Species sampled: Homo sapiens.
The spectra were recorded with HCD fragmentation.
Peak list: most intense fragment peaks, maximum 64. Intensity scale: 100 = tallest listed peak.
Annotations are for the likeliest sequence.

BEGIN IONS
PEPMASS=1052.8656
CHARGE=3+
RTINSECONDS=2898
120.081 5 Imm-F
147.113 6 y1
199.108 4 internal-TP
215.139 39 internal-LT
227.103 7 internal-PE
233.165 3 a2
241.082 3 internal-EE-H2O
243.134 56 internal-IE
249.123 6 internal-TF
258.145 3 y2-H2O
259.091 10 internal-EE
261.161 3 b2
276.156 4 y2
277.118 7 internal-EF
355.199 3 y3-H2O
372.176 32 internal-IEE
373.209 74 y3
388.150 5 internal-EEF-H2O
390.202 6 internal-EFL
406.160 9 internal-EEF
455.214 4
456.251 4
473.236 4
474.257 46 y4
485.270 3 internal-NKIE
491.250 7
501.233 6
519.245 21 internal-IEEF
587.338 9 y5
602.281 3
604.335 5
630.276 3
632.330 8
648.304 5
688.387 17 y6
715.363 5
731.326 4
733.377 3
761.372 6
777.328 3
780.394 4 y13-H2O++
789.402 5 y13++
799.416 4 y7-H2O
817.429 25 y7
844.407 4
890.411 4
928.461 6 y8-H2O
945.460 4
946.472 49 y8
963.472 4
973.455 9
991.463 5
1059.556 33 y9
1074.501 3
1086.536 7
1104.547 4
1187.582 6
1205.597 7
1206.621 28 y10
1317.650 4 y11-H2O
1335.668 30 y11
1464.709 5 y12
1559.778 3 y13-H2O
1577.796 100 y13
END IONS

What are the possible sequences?
FLTFNGDVKTDVNKIEEFLEETLTPEK
Certainty: high, 90%
Next best: n/a

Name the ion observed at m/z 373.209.
You are looking at y3 at m/z 373.209, which corresponds to the last 3 residues (PEK), charge 1+.

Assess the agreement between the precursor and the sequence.
Computed m/z 1052.8711, giving -5.2 ppm error.